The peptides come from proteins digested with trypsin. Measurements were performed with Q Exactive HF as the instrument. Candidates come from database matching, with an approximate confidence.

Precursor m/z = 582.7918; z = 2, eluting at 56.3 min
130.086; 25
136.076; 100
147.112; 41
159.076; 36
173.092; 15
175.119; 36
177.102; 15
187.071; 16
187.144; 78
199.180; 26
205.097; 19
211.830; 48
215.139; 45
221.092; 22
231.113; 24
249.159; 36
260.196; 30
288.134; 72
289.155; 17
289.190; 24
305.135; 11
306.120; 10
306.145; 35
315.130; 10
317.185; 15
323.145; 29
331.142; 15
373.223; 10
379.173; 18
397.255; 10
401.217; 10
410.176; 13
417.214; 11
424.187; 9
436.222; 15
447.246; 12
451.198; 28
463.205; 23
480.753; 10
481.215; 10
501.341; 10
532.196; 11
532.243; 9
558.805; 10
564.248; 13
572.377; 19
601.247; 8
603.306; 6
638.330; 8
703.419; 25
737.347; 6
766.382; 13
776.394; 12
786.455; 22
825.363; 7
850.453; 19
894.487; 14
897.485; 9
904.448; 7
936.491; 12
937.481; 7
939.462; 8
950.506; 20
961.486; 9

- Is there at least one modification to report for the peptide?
  Yes. Modification(s): oxidation on M4.

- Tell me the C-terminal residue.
  K (lysine).

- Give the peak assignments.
  y1 (147.11) | y2 (260.20) | y4 (501.34) | y5 (572.38) | y6 (703.42) | y7 (850.45) | b2 (187.07) | b3 (315.13) | y1-NH3 (130.09) | y7-CH4SO (786.46) | y7-NH3++ (417.21) | y8-NH3 (961.49) | a2 (159.08)

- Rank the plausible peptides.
  DAQM(ox)MAQILK, probability 0.95

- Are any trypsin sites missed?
  Zero missed sites.

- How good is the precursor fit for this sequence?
  The computed m/z is 582.7912; the error is therefore +1.0 ppm.

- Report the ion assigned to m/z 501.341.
  The m/z 501.341 peak is y4, meaning the last 4 residues (QILK), charge 1+.